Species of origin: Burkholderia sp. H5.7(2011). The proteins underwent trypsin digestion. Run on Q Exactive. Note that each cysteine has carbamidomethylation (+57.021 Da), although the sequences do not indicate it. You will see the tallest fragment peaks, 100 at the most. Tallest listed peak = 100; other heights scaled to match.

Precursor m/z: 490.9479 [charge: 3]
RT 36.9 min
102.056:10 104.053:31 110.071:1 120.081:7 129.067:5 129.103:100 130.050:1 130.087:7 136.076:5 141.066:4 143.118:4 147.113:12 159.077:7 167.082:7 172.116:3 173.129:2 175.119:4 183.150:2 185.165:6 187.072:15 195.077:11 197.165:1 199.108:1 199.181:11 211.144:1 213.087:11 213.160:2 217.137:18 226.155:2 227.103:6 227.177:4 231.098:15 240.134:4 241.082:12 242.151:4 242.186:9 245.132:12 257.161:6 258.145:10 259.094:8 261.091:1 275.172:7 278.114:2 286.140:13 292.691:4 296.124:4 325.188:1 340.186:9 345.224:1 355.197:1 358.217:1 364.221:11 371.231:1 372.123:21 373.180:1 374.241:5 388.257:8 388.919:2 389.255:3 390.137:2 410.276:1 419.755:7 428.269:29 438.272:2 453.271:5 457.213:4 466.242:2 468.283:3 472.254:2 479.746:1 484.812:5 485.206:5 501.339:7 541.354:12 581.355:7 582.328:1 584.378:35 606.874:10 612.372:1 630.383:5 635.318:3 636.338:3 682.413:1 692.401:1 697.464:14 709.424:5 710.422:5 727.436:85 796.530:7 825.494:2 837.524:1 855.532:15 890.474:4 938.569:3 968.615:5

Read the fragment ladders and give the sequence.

A neutral mass of 1469.822 Da follows from the precursor at m/z 490.9479 with charge 3+.

y ladder (C-terminus first), start = water + proton (19.018):
y1 147.113: +128.095 = K
y2 275.172: +128.059 = Q
y3 388.257: +113.085 = L/I
y4 501.339: +113.082 = L/I
y5 630.383: +129.044 = E
y6 727.436: +97.053 = P
y7 855.532: +128.096 = K
y8 968.615: +113.083 = L/I
Spacing between the final y ion and MH+: 502.21 = a stretch that the mass alone does not identify

Reading from the N-terminal end, the b series starts at a proton (1.007):
b2 259.094: +258.087 = tentatively E + E
b3 390.137: +131.043 = M

Between the cleavages of b 390.137 and y 968.615, by the precursor mass: 113.08 = L/I

The steps fix [258.087]MLLKPELLQK, where a mass stands for residues that they leave open. Any L could be I.

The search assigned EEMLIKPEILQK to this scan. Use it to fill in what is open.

258.087: EE, 258.085 by calculation
Peptide mass: 1469.816 Da (calculated).

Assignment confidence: 0.99
Marked peaks: 147.113 [y_1+]; 275.172 [y_2+]; 388.257 [y_3+]; 501.339 [y_4+]; 630.383 [y_5+]; 727.436 [y_6+]; 364.221 [y_6++]; 855.532 [y_7+]; 428.269 [y_7++]; 968.615 [y_8+]; 484.812 [y_8++]; 541.354 [y_9++]; 606.874 [y_10++]; 259.094 [b_2+]; 390.137 [b_3+]; 129.103 [y_1-H2O+]; 130.087 [y_1-NH3+]; 257.161 [y_2-H2O+]; 258.145 [y_2-NH3+]; 371.231 [y_3-NH3+]; 612.372 [y_5-H2O+]; 709.424 [y_6-H2O+]; 837.524 [y_7-H2O+]; 419.755 [y_7-NH3++]; 241.082 [b_2-H2O+]; 372.123 [b_3-H2O+]; 485.206 [b_4-H2O+]; 102.056 [a_1+]; 231.098 [a_2+]; 199.108 [int(PE-CO)]; 199.181 [int(LI-CO)]; 217.137 [int(ML-CO)]; 226.155 [int(KP)]; 227.103 [int(PE)]; 227.177 [int(LI)]; 242.151 [int(LQ)]; 242.186 [int(IK)]; 245.132 [int(ML)]; 261.091 [int(EM)]; 340.186 [int(PEI)]; 355.197 [int(KPE)]; 358.217 [int(MLI)]; 453.271 [int(PEIL)]; 468.283 [int(IKPE)]; 104.053 [Imm-M]